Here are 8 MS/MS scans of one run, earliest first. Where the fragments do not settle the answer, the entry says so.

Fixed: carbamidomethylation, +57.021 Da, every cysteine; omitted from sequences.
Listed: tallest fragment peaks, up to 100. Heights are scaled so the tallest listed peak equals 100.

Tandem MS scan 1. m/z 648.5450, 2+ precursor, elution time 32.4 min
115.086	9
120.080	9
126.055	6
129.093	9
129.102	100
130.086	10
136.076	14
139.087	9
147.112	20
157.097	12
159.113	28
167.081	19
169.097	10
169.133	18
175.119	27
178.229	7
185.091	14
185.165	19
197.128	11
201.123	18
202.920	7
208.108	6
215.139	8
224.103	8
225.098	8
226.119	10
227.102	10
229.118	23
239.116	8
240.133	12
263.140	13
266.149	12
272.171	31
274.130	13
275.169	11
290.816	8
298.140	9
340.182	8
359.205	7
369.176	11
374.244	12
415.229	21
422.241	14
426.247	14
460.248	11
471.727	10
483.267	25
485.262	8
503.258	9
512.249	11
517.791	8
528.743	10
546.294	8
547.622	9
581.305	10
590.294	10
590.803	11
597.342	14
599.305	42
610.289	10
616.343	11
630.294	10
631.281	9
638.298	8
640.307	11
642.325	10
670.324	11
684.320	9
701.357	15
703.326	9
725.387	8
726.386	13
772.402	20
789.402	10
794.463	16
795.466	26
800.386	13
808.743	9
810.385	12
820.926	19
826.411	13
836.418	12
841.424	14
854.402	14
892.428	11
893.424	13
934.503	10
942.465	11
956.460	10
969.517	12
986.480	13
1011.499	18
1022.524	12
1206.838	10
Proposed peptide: unassigned

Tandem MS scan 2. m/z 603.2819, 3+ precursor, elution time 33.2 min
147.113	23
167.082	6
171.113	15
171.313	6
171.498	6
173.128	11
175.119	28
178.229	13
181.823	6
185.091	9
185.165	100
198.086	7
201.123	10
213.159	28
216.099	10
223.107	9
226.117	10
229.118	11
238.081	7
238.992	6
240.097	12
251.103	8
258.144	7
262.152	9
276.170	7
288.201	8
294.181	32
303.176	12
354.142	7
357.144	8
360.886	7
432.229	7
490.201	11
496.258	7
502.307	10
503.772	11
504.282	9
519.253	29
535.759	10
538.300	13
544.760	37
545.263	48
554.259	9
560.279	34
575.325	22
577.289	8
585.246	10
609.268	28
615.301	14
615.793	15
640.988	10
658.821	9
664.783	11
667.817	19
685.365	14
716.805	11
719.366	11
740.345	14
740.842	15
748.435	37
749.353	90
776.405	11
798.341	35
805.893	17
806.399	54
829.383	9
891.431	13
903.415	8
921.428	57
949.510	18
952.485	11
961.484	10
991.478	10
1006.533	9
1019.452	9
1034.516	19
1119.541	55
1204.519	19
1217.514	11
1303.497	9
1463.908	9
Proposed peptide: VIYSQPSTRS(+79.97)EGEFK
Confidence in the match: 0.45
Other candidates: VIYSQPS(+79.97)TRSEGEFK (confidence 0.25); VIYSQPST(+79.97)RSEGEFK (confidence 0.20)
Localization is not certain.
Explained peaks (best match): 147.113 -> y1, 185.165 -> a2, 213.159 -> b2, 276.170 -> y2-18, 294.181 -> y2, 560.279 -> y10-98^2, 609.268 -> y10^2, 664.783 -> y11-17^2, 667.817 -> y12-98^2, 716.805 -> y12^2, 749.353 -> y13-98^2, 798.341 -> y13^2, 805.893 -> y14-98^2, 1119.541 -> y10-98, 1217.514 -> y10
Probable co-eluting peptide: GIIDSTVSEQR (2+, m/z 602.81): 171.113 -> b2, 175.119 -> y1, 303.176 -> y2, 519.253 -> y4, 719.366 -> y6, 806.399 -> y7, 921.428 -> y8, 1034.516 -> y9

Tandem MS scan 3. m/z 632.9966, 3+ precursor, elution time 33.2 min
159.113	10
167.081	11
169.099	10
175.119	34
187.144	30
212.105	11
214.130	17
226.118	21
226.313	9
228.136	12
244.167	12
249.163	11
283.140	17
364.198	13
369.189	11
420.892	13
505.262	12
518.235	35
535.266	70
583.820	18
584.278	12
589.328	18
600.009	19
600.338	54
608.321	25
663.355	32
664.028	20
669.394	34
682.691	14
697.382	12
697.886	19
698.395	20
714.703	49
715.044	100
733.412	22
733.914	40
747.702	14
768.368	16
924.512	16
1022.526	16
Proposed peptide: unassigned

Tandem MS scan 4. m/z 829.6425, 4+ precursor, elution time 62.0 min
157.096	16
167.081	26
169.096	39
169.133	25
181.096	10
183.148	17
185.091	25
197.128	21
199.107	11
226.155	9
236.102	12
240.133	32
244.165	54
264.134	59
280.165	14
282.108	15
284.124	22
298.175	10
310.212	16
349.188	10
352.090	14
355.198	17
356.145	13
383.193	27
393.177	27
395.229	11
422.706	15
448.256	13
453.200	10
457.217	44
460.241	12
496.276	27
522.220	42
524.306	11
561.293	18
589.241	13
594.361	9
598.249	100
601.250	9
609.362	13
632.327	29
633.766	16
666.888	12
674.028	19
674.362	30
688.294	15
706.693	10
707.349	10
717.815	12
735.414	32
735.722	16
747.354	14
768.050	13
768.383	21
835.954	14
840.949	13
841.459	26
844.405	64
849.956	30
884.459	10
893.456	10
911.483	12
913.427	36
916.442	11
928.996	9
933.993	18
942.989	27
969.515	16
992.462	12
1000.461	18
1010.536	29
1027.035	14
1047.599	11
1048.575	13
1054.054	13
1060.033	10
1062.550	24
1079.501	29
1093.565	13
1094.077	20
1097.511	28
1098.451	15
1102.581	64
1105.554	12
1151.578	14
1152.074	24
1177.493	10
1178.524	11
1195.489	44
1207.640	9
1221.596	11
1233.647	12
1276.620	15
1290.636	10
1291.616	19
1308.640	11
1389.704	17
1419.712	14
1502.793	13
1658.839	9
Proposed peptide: unassigned

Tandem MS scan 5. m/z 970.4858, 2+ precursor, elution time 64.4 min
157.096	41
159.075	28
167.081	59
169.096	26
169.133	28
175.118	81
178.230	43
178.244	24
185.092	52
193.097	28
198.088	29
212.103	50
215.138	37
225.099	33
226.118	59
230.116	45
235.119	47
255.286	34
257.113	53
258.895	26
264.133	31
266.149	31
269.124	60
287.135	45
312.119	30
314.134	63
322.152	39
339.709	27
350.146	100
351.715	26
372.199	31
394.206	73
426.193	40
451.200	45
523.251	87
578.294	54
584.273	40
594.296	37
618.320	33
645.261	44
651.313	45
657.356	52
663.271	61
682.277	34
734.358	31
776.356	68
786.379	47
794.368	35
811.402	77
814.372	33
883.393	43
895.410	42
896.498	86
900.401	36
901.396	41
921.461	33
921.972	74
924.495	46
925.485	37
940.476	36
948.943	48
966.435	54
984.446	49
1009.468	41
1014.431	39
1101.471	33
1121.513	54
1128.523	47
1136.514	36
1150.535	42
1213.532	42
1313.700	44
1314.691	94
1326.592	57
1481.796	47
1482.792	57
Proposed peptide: unidentified

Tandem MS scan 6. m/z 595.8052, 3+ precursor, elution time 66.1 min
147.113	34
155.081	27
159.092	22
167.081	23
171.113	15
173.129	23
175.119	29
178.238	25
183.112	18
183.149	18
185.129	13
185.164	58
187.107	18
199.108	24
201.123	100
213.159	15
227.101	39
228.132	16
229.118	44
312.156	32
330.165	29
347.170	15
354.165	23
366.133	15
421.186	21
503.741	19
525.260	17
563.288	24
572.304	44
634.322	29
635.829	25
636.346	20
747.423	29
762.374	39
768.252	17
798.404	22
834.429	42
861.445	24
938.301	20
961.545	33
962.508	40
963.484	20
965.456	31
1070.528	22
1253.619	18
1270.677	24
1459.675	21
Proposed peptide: no reliable match

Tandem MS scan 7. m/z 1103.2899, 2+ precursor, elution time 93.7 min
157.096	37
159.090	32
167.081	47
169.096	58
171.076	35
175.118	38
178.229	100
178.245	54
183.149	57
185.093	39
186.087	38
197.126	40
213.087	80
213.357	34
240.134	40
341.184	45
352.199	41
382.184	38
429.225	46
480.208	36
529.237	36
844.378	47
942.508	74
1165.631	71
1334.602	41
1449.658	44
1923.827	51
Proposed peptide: unknown

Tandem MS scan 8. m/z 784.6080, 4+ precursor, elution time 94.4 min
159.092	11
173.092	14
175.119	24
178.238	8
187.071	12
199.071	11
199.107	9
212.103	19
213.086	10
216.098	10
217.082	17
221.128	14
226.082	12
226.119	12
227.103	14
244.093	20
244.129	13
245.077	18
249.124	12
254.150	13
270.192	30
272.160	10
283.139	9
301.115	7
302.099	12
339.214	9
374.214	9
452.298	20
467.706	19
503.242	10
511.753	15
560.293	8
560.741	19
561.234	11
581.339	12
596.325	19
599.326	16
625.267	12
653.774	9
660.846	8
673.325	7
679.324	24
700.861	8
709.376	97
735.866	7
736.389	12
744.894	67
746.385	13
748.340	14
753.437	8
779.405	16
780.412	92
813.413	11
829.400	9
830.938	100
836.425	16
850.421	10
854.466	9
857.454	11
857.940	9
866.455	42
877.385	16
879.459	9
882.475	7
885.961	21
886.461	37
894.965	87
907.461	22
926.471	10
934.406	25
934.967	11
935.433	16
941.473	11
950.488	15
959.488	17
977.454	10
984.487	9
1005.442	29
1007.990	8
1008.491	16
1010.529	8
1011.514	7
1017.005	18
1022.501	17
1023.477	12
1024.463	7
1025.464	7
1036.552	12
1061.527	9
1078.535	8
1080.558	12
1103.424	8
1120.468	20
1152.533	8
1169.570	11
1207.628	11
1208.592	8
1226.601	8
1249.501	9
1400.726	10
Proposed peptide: unknown

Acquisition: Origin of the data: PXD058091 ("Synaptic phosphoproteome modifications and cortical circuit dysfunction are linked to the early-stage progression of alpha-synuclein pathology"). The sample derives from Mus musculus. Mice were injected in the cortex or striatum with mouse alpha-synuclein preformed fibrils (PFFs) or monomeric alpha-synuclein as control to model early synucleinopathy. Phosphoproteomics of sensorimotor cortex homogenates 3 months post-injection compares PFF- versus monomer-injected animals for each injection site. Proteolytic enzyme: trypsin. The instrument was Orbitrap Fusion Lumos, and the fragmentation method was HCD.